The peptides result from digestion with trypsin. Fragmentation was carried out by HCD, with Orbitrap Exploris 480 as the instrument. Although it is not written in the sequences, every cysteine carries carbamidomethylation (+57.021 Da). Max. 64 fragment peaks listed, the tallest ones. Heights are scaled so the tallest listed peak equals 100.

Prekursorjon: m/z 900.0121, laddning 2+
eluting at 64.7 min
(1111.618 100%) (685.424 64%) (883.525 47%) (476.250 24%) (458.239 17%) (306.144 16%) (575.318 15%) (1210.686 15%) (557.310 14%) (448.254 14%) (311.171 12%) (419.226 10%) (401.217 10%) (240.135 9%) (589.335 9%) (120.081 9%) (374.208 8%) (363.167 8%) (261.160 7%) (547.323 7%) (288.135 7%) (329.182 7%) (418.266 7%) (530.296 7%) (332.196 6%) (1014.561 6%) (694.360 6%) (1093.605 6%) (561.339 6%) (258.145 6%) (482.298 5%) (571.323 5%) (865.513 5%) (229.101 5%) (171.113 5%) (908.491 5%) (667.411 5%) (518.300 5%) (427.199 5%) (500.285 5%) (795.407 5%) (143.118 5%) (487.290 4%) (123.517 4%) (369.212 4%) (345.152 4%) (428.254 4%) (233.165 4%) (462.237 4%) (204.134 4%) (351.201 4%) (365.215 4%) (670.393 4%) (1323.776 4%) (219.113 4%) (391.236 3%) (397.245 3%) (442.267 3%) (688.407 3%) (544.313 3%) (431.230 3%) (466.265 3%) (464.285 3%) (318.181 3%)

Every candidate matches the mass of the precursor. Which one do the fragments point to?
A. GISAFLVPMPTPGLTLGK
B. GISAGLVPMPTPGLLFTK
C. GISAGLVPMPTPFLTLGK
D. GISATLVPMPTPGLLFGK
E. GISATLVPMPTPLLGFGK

A, that is, GISAFLVPMPTPGLTLGK.

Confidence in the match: almost certain, 99%
Interpreted peaks: 120.081 imm. F; 143.118 a(2); 171.113 b(2); 204.134 y(2); 219.113 int AF; 229.101 int PM; 233.165 int FL-CO; 240.135 b(3)-H2O; 258.145 b(3); 261.160 int FL; 288.135 int SAF-H2O; 306.144 int SAF; 311.171 b(4)-H2O; 329.182 b(4); 332.196 int AFL; 369.212 int TPGL; 418.266 y(4); 419.226 int ISAF; 427.199 int PMPT; 442.267 y(9)++; 448.254 a(5); 458.239 b(5)-H2O; 466.265 int PTPGL; 476.250 b(5); 482.298 int PGLTL; 561.339 a(6); 571.323 b(6)-H2O; 589.335 b(6); 667.411 y(7)-H2O; 670.393 b(7)-H2O; 685.424 y(7); 688.407 b(7); 865.513 y(9)-H2O; 883.525 y(9); 1014.561 y(10); 1093.605 y(11)-H2O; 1111.618 y(11); 1210.686 y(12); 1323.776 y(13)